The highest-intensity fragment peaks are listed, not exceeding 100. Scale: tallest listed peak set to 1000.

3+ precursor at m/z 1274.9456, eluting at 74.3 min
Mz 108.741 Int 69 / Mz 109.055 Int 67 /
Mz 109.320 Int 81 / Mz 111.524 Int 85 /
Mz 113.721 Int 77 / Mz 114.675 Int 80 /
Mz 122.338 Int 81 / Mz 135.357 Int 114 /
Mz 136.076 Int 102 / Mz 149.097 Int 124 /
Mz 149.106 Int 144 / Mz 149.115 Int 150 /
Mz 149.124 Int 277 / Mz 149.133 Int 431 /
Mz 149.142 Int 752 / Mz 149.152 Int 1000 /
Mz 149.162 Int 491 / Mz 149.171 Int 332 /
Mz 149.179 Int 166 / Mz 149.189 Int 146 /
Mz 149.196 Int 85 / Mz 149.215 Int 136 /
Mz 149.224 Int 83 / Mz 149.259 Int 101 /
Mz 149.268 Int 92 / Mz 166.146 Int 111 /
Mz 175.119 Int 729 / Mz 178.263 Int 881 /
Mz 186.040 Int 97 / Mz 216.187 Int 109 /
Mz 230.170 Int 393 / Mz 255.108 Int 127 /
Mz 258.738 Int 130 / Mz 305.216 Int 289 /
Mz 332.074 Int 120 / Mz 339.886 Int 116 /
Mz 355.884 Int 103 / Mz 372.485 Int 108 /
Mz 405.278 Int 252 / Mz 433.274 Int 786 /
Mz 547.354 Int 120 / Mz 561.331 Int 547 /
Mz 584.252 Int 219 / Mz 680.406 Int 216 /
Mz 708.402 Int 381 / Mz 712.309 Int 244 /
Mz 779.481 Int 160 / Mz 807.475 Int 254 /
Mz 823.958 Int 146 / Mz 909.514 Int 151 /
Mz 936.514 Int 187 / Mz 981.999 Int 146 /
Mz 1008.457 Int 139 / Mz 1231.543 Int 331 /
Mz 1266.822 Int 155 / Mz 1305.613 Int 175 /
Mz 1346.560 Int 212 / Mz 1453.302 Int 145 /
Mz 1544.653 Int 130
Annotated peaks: imm(Y) 136.076 | y1 175.119 | whole tag 305.216 | a1 405.278 | b1 433.274 | b2 561.331 | y4 584.252 | a3 680.406 | b3 708.402 | y5 712.309 | b4 807.475 | b8^2+ 823.958 | b5 936.514 | b11^2+ 981.999 | y9 1231.543 | y10 1346.560
Plausible peptides:
1) [TMTpro]-QQFVEYDK[TMTpro]NSDGAVTWDEYNIQMYDR [0.90]
PTMs: a TMTpro tag on the N-terminus and a TMTpro tag on K8; Molecular formula: C157[13C]14H250N38[15N]4O55S; Mass error: +0.6 ppm; Explained intensity: 37%; Bonds covered: 12 of 25; Source protein: Reticulocalbin-2 (Rcn2, Q8BP92); Position in protein: 107-132; Taxon: Mus musculus; Neutral mass: 3821.815 Da

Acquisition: Species: Mus musculus. The study asks how mutant CHCHD10 drives metabolic rewiring and the mitochondrial integrated stress response in the heart before bioenergetic failure. Heart tissue from CHCHD10 knock-in mutant mice and wild-type controls was profiled by proteomics. Conditions of this sample: material: heart. The digesting enzyme was trypsin. MS instrument: Orbitrap Fusion Lumos | fragmentation: HCD.